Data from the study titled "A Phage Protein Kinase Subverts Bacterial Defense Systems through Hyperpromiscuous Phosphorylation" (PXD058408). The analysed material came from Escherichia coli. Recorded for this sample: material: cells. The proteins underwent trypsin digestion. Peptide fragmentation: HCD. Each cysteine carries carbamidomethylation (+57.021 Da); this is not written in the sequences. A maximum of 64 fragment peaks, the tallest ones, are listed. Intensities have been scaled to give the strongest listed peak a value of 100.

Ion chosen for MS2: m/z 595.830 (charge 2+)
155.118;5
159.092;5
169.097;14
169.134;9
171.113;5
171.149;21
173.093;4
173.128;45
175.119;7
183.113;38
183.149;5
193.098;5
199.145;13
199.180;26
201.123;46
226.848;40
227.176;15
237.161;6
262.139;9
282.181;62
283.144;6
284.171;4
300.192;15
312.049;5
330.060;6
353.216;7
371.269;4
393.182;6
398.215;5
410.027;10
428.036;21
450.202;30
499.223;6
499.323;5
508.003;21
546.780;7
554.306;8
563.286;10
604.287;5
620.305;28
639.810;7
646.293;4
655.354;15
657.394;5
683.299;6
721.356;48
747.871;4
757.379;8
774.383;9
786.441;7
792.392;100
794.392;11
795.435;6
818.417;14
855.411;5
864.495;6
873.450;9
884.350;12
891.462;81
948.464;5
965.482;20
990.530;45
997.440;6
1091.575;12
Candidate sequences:
1. VTVVATGIGMDK (near certain, 99%)
Mods: none; Elemental formula: C51H91N13O17S; Monoisotopic mass: 1189.6377 Da; Backbone bonds with an ion: 10 of 11; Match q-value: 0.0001; Observed mass: 1189.645 Da; Order not fixed by the main ion series: D11-K12
Explained peaks:
m/z 171.113: internal VA
m/z 171.149: internal VV-CO
m/z 173.093: internal AT
m/z 173.128: a2
m/z 183.113: b2-H2O
m/z 199.145: internal VV
m/z 201.123: b2
m/z 262.139: y2
m/z 282.181: b3-H2O
m/z 300.192: b3
m/z 393.182: y3
m/z 450.202: y4
m/z 563.286: y5
m/z 620.305: y6
m/z 721.356: y7
m/z 774.383: y8-H2O
m/z 792.392: y8
m/z 873.450: y9-H2O
m/z 891.462: y9
m/z 990.530: y10
m/z 1091.575: y11